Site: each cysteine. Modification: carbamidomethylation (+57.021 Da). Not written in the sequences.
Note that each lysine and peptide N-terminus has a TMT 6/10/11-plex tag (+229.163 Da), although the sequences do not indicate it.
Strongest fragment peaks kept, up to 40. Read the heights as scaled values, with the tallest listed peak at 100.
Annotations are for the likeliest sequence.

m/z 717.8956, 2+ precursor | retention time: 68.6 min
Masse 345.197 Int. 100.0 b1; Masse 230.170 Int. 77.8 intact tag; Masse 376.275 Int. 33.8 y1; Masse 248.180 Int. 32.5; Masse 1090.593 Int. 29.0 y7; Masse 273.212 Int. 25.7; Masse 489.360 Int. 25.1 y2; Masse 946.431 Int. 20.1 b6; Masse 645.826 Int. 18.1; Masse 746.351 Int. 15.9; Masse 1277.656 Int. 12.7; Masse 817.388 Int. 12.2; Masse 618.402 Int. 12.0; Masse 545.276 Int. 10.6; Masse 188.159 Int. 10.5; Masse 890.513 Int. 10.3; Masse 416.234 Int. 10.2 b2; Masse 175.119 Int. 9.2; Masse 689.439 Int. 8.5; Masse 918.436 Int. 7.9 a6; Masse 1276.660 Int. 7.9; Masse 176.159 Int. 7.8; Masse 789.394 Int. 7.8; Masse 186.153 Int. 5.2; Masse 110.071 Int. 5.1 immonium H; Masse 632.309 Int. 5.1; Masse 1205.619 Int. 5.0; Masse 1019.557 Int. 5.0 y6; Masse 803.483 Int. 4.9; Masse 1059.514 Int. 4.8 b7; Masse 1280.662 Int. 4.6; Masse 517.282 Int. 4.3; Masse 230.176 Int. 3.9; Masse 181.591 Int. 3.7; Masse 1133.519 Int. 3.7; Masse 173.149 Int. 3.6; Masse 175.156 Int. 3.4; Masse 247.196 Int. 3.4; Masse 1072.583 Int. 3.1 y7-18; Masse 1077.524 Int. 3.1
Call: DAFMDHLK
Chance of being right: 0.90
Theoretical neutral mass: 1433.7743 Da
Bond coverage: 4 of 7
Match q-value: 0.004
Measured neutral mass: 1433.777 Da

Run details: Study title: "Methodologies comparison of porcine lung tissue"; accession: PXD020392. The sample under study is from Sus scrofa domesticus. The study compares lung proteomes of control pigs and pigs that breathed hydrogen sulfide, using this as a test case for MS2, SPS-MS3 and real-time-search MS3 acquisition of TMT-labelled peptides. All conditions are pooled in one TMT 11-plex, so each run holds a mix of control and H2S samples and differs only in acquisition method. Lung proteins extracted by boiling in SDS/NP-40 lysis buffer, BCA and in-gel quantitation, TMT 11-plex labelling, peptide fractionation, Orbitrap LC-MS with MS2, SPS-MS3 or RTS-MS3 acquisition. Experimental condition: material: lung tissue; tmt mix: control and hydrogen sulfide inhalation lung samples; fraction: fraction 4. The proteins had been digested by trypsin. The measurements used Orbitrap Fusion Lumos as the mass spectrometer and HCD for fragmentation.